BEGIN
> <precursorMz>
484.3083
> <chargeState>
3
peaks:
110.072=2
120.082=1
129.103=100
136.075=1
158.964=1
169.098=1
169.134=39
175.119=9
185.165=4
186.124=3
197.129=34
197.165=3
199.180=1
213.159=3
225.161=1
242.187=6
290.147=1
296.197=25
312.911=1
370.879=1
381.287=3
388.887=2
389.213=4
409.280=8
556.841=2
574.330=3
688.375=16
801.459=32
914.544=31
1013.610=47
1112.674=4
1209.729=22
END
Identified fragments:
| m/z | ion |
|---|---|
| 175.119 | y_1 +R |
| 290.147 | y_2 +D |
| 389.213 | y_3 +V |
| 574.330 | y_4 +K[Carbamidomethyl] |
| 688.375 | y_5 +N |
| 801.459 | y_6 +I |
| 914.544 | y_7 +I |
| 1013.610 | y_8 +V |
| 1112.674 | y_9 +V |
| 556.841 | y_9++ |
| 1209.729 | y_10 +P |
| 242.187 | b_2 +IK |
| 225.161 | b_2-NH3 |
| 169.134 | int. PV-CO |
| 185.165 | int. VI-CO |
| 197.129 | int. PV |
| 213.159 | int. VI |
| 296.197 | int. PVV |
| 409.280 | int. PVVI |
Best match: IKPVVIINK[Carbamidomethyl]VDR, 90%
Modifications: carbamidomethylation on K9
Calculated mass: 1449.9031 Da
Error: -0.0 ppm
Explained intensity: 70%
Bonds covered: 10 of 11
Source protein: Elongation factor 2 (BJF96_g2398, A0A2J8CTE7)
Organism: Verticillium dahliae
Observed mass: 1449.903 Da

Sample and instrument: Biological source: Verticillium dahliae JR2. Experimental condition: strain: JR2; material: mycelium; medium: simulated xylem medium; time: 2 days; extract: GFP pull-down eluate. Protein cleavage by trypsin. MS used: Q Exactive HF. Fragments with a clear isotope pattern were recalculated as singly charged ions.